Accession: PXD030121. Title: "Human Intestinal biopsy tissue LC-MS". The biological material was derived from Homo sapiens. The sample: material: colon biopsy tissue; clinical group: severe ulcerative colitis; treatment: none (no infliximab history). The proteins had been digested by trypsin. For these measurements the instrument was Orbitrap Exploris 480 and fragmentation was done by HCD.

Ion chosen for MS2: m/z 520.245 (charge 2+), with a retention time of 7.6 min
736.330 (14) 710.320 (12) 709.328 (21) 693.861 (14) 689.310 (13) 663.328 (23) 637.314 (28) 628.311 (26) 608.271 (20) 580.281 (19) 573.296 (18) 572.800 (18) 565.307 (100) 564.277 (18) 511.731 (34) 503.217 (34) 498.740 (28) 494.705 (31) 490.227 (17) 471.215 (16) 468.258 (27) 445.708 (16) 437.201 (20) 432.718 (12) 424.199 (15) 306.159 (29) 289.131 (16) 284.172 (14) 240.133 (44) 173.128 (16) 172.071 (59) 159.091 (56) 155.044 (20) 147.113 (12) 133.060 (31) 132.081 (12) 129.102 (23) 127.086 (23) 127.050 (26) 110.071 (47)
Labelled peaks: 159.091 [W immonium], 110.071 [H immonium], 511.731 [parent-NH3++], 133.060 [y1], 306.159 [a2], 608.271 [b4], 580.281 [a4], 445.708 [b6-NH3++], 471.215 [b3], 736.330 [b5], 689.310 [y5-NH3]
Rank 1: WFHHQK(carb)N (55%)